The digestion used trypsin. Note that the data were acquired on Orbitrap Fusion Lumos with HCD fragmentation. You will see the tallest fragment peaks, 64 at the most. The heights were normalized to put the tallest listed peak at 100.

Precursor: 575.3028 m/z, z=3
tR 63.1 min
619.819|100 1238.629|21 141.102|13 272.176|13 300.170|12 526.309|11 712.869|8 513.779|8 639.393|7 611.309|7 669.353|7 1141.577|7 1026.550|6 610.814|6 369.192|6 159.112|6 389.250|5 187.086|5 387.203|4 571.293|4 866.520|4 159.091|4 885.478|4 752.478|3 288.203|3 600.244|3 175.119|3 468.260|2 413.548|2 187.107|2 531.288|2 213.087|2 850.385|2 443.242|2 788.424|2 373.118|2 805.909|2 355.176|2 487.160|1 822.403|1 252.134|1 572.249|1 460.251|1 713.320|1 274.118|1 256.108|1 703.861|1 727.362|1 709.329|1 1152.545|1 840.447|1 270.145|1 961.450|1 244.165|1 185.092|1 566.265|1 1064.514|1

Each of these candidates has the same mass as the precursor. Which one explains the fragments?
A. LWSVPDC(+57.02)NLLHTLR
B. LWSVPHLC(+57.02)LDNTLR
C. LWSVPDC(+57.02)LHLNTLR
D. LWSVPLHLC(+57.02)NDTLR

A; LWSVPDC(+57.02)NLLHTLR. The matched b and y ions number 18 for A, 13 for B, 16 for C and 13 for D.

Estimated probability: 99%
Peak labels:
159.09: imm(W)
159.11: int SV-CO
175.12: y(1)
185.09: int PD-CO
187.11: int SV
213.09: int PD
256.11: int WS-H2O
272.18: a(2)
274.12: int WS
288.20: y(2)
300.17: b(2)
369.19: b(3)-H2O
373.12: int PDC(+57.02)
387.20: b(3)
389.25: y(3)
468.26: b(4)-H2O
487.16: int PDC(+57.02)N
513.78: y(8)^2+
526.31: y(4)
571.29: y(9)^2+
600.24: int PDC(+57.02)NL
610.81: y(10)-H2O^2+
611.31: y(10)-NH3^2+
619.82: y(10)^2+
639.39: y(5)
669.35: y(11)^2+
703.86: y(12)-H2O^2+
712.87: y(12)^2+
752.48: y(6)
805.91: y(13)^2+
866.52: y(7)
1026.55: y(8)
1141.58: y(9)
1238.63: y(10)